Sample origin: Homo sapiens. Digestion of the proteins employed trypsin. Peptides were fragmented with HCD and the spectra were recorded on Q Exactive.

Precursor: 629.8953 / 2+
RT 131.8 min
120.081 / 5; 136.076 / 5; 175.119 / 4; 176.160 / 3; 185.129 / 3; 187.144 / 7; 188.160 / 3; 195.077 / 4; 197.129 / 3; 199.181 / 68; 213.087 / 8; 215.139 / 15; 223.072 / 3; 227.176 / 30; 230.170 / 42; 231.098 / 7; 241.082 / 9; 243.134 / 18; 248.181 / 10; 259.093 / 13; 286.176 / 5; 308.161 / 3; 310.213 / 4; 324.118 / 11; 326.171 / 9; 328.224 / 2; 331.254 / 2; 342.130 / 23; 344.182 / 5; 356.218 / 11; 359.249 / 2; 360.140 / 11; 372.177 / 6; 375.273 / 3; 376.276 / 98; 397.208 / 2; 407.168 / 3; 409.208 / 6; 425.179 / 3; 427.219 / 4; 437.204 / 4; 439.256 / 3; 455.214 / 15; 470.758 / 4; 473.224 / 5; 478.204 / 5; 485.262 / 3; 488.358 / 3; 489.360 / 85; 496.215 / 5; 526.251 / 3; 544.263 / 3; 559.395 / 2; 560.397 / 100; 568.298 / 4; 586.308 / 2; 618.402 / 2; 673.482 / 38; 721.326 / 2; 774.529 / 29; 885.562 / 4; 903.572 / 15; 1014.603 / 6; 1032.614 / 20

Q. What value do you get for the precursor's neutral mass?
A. 1257.776 Da, where the mass equals 2 times (m/z − 1.00728).

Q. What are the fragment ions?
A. 376.28 y1+ +K[TMT6plex]; 489.36 y2+ +L; 560.40 y3+ +A; 673.48 y4+ +L; 774.53 y5+ +T; 903.57 y6+ +E; 1032.61 y7+ +E; 227.18 b2+ +II; 356.22 b3+ +E; 485.26 b4+ +E; 586.31 b5+ +T; 359.25 y1-NH3+; 885.56 y6-H2O+; 1014.60 y7-H2O+; 568.30 b5-H2O+; 199.18 a2+; 328.22 a3+; 185.13 internal-LA; 187.14 internal-TL-CO; 197.13 internal-TL-H2O; 213.09 internal-ET-H2O; 215.14 internal-TL; 231.10 internal-ET; 241.08 internal-EE-H2O; 243.13 internal-IE; 259.09 internal-EE; 286.18 internal-TLA; 326.17 internal-ETL-H2O; 342.13 internal-EET-H2O; 344.18 internal-ETL; 360.14 internal-EET; 372.18 internal-IEE; 473.22 internal-IEET; 230.17 whole tag

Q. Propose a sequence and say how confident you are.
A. IIEETLALK[TMT6plex]
How sure: 99%
Also possible: none

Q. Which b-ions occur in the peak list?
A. b2, b3, b4 and b5.

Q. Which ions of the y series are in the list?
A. y1, y2, y3, y4, y5, y6 and y7.

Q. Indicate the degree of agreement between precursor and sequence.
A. Expected m/z 629.8946; deviation +1.1 ppm.